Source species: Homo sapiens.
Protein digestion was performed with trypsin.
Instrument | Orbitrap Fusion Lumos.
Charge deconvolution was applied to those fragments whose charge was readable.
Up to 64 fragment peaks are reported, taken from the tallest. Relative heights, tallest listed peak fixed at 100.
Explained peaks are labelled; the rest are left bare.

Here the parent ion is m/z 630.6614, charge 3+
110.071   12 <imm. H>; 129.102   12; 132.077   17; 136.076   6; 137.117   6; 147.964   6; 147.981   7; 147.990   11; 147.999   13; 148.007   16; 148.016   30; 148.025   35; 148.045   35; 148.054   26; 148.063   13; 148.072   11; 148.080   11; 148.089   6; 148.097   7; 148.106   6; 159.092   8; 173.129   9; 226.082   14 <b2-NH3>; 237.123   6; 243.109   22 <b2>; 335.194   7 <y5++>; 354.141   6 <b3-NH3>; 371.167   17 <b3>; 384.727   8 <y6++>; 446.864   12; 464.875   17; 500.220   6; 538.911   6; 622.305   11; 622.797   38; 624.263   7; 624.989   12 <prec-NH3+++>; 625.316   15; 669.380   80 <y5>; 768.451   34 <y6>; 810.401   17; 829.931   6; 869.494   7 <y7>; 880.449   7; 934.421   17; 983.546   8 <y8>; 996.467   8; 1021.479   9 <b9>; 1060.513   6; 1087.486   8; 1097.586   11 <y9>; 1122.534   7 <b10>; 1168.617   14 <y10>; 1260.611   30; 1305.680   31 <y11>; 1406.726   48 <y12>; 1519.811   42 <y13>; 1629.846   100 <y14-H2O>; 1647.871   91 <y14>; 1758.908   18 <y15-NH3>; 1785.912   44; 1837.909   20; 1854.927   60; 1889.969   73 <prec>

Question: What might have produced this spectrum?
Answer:
* NQQITHANNTVSNFK(+8)R(+10) [0.99]